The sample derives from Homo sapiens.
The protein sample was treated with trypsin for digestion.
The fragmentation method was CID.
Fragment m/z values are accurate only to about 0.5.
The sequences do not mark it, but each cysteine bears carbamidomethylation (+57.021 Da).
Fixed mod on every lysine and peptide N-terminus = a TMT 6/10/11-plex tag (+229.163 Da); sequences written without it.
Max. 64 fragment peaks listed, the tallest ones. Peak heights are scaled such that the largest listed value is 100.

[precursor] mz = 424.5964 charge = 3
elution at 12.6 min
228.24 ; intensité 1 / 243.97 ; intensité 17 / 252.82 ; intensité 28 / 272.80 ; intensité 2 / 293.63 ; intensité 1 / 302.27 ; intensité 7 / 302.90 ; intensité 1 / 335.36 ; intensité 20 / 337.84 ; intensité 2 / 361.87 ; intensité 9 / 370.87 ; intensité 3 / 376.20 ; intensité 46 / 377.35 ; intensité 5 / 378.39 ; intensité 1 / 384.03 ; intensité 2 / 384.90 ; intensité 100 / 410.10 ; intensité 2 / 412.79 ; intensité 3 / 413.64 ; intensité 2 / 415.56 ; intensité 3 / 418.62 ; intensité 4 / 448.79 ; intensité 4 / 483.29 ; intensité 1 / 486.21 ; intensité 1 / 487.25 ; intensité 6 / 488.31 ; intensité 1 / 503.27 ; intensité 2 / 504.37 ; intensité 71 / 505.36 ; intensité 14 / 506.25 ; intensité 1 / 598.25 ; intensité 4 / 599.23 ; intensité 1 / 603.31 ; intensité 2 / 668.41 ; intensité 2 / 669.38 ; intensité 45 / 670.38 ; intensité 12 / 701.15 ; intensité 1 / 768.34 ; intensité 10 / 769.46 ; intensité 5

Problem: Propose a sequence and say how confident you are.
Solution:
  GPVDAVQK - 99%

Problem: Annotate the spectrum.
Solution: y2++ 252.82; y3++ 302.27; b5++ 335.36; y1+ 376.20; y1+ M+1 377.35; b6++ 384.90; precursor-H2O+++ 418.62; b7++ 448.79; y2-NH3+ 487.25; y2-NH3+ M+1 488.31; y2+ 504.37; y2+ M+1 505.36; b4+ 598.25; b4+ M+1 599.23; b5+ 669.38; b5+ M+1 670.38; b6+ 768.34; b6+ M+1 769.46

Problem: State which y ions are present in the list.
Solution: y1, y2 and y3.

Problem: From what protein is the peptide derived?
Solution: Plexin-B2 (PLXNB2, O15031), residues 1435 to 1442.

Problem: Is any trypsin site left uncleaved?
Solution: Zero.